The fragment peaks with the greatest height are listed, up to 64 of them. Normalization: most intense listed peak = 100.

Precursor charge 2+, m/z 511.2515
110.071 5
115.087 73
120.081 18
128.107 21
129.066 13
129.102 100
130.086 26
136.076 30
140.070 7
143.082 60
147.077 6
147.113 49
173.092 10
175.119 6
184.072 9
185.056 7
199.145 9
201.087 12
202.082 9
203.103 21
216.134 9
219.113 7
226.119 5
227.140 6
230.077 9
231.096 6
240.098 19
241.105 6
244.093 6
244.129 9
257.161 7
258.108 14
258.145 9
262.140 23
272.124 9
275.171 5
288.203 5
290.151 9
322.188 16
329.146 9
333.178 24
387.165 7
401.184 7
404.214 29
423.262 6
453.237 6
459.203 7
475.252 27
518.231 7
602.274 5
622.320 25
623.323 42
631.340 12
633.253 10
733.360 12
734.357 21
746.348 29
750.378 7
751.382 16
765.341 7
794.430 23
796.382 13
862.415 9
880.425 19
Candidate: AAEQFAAADK
Est. probability: 0.99
Other contenders: none in contention
PTMs: none
Molecular formula: C44H68N12O16
Precursor mass error: +0.8 ppm
Bond coverage: 8 of 9
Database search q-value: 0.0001
Protein's organism: Bombyx mori
Observed mass: 1020.488 Da
Order taken from the database: none
Labelled peaks: y1 = 147.113; y2 = 262.140; y3 = 333.178; y4 = 404.214; y5 = 475.252; y6 = 622.320; y7 = 750.378; b2 = 143.082; b3 = 272.124; y1-H2O = 129.102; y1-NH3 = 130.086; a2 = 115.087; a3 = 244.129; AAD internal = 258.108; FAA internal = 290.151; AEQ internal = 329.146; imm. F = 120.081

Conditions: The sample under study is from Bombyx mori. Experimental condition: material: whole animal; time: egg, freshly laid (white); stage: egg. The protease here was trypsin. MS instrument: Orbitrap Exploris 480 | fragmentation: HCD.